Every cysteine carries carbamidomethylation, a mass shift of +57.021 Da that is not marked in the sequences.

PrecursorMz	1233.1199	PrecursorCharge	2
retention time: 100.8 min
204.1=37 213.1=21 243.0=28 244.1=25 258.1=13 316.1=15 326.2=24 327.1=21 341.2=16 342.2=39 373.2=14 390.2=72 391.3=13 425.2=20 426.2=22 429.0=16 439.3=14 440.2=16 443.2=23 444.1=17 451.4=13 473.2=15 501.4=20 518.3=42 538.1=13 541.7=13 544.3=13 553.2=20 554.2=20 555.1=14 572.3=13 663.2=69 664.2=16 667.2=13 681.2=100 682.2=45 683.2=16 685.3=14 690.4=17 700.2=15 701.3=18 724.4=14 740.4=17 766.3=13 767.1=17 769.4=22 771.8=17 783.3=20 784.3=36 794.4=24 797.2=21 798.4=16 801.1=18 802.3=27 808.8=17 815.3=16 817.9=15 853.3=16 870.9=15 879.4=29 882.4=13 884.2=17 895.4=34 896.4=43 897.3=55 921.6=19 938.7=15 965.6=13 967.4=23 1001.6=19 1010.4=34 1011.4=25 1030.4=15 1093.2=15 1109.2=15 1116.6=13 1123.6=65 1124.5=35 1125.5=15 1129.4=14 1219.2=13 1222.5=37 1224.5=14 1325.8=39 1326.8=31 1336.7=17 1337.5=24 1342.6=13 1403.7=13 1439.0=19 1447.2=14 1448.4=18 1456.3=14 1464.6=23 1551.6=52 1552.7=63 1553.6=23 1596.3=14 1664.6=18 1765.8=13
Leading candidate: VNQTEQTLSQNVLDTIYQWGK
Conf.: 99%
Modifications: none
Chemical formula: C108H169N29O37
Intensity explained: 53%
Cleavages seen: 17 of 20
From protein: Orotidine-5'-phosphate decarboxylase (pyrF, D6GQ14)
Measured neutral mass: 2464.225 Da
Residues whose order the peaks leave open: V1-Q3, G20-K21
What each peak is: 204.1 = y2, 390.2 = y3, 518.3 = y4, 681.2 = y5, 794.4 = y6, 895.4 = y7, 1010.4 = y8, 1123.6 = y9, 1222.5 = y10, 1336.7 = y11, 1464.6 = y12, 1551.6 = y13, 1664.6 = y14, 1765.8 = y15, 342.2 = b3, 443.2 = b4, 572.3 = b5, 700.2 = b6, 801.1 = b7, 1001.6 = b9, 1129.4 = b10, 1342.6 = b12, 373.2 = y3-NH3, 663.2 = y5-H2O, 425.2 = b4-H2O, 426.2 = b4-NH3, 783.3 = b7-H2O, 784.3 = b7-NH3, 896.4 = b8-H2O, 897.3 = b8-NH3, 1552.7 = b14-H2O, 544.3 = a5, 391.3 = y3 13C, 664.2 = y5-H2O 13C, 682.2 = y5 13C, 1011.4 = y8 13C, 1124.5 = y9 13C, 1553.6 = b14-H2O 13C

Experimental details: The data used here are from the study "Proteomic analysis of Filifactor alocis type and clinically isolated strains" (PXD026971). The specimen is from Filifactor alocis. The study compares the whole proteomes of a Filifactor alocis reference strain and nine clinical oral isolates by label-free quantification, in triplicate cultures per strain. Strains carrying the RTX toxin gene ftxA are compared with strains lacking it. Conditions of this sample: material: cells; medium: fastidious anaerobe agar; time: 3 days; extract: tryptic digest (PreOmics iST). Enzyme used for proteolysis: trypsin. The mass spectrometer used was Orbitrap Fusion, with HCD as the fragmentation method. Expect fragment mass errors of up to 0.5 m/z.